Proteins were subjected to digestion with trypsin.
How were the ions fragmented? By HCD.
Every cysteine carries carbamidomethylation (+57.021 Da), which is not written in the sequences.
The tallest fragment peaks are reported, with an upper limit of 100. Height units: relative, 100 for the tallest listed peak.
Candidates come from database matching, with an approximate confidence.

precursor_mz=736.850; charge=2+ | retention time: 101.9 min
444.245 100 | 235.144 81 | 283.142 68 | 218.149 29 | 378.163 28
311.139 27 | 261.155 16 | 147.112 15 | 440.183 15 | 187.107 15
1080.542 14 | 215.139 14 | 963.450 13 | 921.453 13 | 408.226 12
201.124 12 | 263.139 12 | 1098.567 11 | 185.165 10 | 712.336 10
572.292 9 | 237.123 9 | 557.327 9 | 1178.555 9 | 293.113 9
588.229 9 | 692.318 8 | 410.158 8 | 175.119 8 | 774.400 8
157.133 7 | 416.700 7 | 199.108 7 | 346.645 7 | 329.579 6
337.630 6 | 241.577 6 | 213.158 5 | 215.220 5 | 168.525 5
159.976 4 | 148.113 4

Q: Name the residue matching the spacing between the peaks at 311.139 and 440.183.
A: The difference is 129.044, which corresponds to glutamate (E), residue mass 129.043.

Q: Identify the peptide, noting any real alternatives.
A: FYEIM(+15.99)DTIPEAK
Estimated confidence: 0.98
Runners-up: nothing close

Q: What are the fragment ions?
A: 147.11: y1, 201.12: y2-NH3, 215.14: int TI, 218.15: y2, 283.14: a2, 293.11: int YE, 311.14: b2, 440.18: b3, 444.25: y4, 557.33: y5, 1098.57: y10-CH4SO

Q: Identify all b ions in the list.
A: b2 and b3.

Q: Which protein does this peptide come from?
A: Putative globin (Bd2638, Q6MJX8, Bdellovibrio bacteriovorus), residues 24 to 35.